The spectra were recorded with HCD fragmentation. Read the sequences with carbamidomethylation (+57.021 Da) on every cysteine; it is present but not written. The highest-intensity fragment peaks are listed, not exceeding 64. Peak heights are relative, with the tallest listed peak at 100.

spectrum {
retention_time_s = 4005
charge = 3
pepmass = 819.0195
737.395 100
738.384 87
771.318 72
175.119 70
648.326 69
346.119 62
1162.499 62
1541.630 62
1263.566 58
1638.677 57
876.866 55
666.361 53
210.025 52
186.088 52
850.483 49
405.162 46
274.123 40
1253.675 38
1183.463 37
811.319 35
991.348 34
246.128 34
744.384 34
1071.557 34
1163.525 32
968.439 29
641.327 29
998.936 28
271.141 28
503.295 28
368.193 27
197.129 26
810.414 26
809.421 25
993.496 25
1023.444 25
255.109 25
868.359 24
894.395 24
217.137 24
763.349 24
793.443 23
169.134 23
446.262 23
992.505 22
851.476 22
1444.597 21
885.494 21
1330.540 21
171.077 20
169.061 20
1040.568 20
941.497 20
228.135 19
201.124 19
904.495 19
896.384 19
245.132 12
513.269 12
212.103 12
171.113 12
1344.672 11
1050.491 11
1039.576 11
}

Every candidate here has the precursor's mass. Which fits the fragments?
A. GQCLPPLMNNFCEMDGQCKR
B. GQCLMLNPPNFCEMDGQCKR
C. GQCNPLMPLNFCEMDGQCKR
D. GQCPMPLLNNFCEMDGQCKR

Candidate B, GQCLMLNPPNFCEMDGQCKR. For the b and y ions, the match counts are 11 for A, 15 for B, 10 for C and 10 for D.

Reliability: 0.99
Identified fragments:
* 175.119 = y(1)
* 648.326 = y(5)
* 763.349 = y(6)
* 894.395 = y(7)
* 1023.444 = y(8)
* 1183.463 = y(9)
* 1330.540 = y(10)
* 1444.597 = y(11)
* 1541.630 = y(12)
* 771.318 = y(12)²⁺
* 1638.677 = y(13)
* 876.866 = y(14)²⁺
* 998.936 = y(16)²⁺
* 186.088 = b(2)
* 346.119 = b(3)
* 868.359 = y(14)-NH3²⁺
* 169.061 = b(2)-NH3
* 405.162 = internal CLM